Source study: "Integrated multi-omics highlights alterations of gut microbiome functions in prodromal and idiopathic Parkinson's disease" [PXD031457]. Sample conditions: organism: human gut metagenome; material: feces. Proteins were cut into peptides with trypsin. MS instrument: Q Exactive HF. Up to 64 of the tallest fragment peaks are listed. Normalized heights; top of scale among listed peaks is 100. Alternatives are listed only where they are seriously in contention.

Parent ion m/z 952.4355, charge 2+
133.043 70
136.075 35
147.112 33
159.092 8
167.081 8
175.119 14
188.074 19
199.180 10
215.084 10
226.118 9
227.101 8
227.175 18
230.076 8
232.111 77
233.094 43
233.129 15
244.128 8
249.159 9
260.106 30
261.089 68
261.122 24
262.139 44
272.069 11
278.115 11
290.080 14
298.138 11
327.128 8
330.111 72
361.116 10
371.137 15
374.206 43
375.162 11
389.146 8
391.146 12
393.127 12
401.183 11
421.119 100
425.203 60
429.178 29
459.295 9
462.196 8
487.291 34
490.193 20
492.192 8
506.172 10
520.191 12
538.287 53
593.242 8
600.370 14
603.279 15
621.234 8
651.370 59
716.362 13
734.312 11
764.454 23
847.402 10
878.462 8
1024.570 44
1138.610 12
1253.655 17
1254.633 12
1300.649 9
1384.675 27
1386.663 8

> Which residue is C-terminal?
Lysine, symbol K.

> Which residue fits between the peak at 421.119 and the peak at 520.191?
Observed difference: 99.072. Matching residue: valine (V). Residue mass: 99.068.

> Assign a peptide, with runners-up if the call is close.
MEC(cam)VMDNPYILLYDK
P(correct): 0.99

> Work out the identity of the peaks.
421.119 b3+, 232.111 C(cam)V-CO internal, 133.043 imm C(cam), 261.089 b2+, 425.203 y3+, 651.370 y5+, 538.287 y4+, 1024.570 y8+, 262.139 y2+, 233.094 a2+, 374.206 PYI internal, 136.075 imm Y, 487.291 PYIL internal, 147.112 y1+, 260.106 C(cam)V internal, 1384.675 y11+, 261.122 PY internal, 764.454 y6+, 490.193 DNPY internal, 227.175 IL internal, 371.137 EC(cam)V-H2O internal, 233.129 PY-CO internal, 600.370 PYILL internal, 290.080 EC(cam) internal, 393.127 a3+, 520.191 b4+, 1138.610 y9+, 391.146 C(cam)VM internal, 272.069 EC(cam)-H2O internal, 375.162 NPY internal, 506.172 C(cam)VMD internal, 361.116 MDN internal, 199.180 IL-CO internal, 244.128 y2-H2O+, 389.146 EC(cam)V internal, 492.192 a4+, 230.076 DN internal, 327.128 DNP internal

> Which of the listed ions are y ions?
y1, y2, y3, y4, y5, y6, y8, y9 and y11.

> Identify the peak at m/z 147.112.
Ion y1+ is the peak at m/z 147.112: the last residue (K), charge 1+.

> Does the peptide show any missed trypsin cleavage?
The peptide contains none.